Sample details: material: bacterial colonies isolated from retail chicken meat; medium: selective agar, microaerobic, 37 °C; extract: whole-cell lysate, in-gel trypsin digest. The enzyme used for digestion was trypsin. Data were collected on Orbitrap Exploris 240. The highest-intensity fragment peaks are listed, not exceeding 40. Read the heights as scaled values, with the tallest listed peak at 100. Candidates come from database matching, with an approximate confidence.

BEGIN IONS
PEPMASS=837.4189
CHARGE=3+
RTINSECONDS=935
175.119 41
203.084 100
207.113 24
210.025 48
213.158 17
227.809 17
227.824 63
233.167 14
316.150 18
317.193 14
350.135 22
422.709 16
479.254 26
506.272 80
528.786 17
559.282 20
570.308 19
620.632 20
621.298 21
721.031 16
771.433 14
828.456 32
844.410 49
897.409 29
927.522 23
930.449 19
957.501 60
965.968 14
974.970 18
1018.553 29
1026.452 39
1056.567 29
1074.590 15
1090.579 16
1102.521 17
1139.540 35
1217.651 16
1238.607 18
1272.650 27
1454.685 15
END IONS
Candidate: SERSEIAALVTDVLEEFDPFRS
Estimated confidence: good
Mods: none; Elemental formula: C110H172N28O39; Precursor mass error: +0.5 ppm; Intensity explained: 46%; Backbone bonds with an ion: 9 of 21; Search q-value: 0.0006; Stretches of unproven order: S1-A8, T11-D12, E16-F17, P19-S22
Marked peaks:
y4: 506.27
y5 +D: 621.30
y7 +EF: 897.41
y8 +E: 1026.45
y9 +L: 1139.54
y10 +V: 1238.61
y12 +TD: 1454.69
b8: 844.41
b8(2+): 422.71
b9 +L: 957.50
b9(2+): 479.25
b10 +V: 1056.57
b10(2+): 528.79
b12 +TD: 1272.65
b11-H2O(2+): 570.31
int(LV): 213.16
int(VTD): 316.15